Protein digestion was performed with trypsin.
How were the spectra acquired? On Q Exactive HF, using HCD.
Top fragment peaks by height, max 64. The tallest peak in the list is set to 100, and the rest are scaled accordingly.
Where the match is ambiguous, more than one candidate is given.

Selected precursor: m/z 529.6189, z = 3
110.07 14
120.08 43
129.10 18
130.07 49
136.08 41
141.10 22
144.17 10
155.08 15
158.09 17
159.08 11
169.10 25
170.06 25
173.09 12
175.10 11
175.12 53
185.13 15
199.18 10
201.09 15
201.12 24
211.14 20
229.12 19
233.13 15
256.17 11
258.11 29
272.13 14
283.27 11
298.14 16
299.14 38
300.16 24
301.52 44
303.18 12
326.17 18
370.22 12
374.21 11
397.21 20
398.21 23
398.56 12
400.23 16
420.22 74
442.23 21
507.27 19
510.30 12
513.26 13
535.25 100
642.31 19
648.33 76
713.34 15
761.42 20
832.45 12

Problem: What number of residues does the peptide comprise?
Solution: It contains 16 residues.

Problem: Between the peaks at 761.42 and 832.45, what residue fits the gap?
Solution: Between the peaks lies a gap of 71.03, matching alanine (A), for which the residue mass is 71.04.

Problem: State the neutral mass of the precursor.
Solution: By the relation M = (m/z − 1.00728) × 3, M is 1585.835 Da.

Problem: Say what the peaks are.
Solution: 158.09: y1-NH3; 175.12: y1; 201.12: a2; 229.12: b2; 256.17: int AAL; 258.11: int DAA; 300.16: b3; 420.22: y4; 535.25: y5; 648.33: y6; 761.42: y7; 832.45: y8

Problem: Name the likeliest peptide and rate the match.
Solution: IDAALAAEALLDSTGR
Confidence: 0.99

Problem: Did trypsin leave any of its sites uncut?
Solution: There are none.

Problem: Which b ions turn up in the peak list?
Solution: b2 and b3.

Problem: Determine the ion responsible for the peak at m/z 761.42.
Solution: For m/z 761.42, the assignment is y7: the last 7 residues (LLDSTGR), charge 1+.

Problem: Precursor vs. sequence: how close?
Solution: Referenced to the computed m/z of 529.6177, the error is +2.3 ppm.